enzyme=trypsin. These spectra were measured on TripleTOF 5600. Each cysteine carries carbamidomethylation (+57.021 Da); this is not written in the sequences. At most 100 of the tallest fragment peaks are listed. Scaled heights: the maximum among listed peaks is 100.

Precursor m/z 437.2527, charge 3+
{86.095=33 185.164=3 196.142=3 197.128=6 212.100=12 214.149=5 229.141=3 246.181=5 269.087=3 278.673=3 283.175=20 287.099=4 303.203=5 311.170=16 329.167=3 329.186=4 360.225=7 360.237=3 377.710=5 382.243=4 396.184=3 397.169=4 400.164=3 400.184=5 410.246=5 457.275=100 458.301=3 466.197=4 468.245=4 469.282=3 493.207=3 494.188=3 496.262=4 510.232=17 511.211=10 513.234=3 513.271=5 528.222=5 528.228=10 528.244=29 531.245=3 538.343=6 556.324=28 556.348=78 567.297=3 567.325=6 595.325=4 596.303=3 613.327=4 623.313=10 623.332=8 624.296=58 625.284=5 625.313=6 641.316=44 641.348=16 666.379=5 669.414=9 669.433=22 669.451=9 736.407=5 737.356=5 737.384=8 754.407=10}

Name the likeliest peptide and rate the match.
#1 QIGDNLIVPGGVK (confident, 99%)

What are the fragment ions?
imm. L/I	86.10
internal-VP	197.13
y5^2	229.14
y2	246.18
y6^2	278.67
internal-GDN	287.10
y3	303.20
internal-VPGG	311.17
y4	360.23
b4-H2O	396.18
b4-NH3	397.17
internal-IGDN	400.18
y5	457.28
b5-H2O	510.23
b5-NH3	511.21
b5	528.24
y6	556.35
a6	613.33
b6-H2O	623.31
b6-NH3	624.30
b6	641.32
y7	669.43
b7-H2O	736.41
b7-NH3	737.38
b7	754.41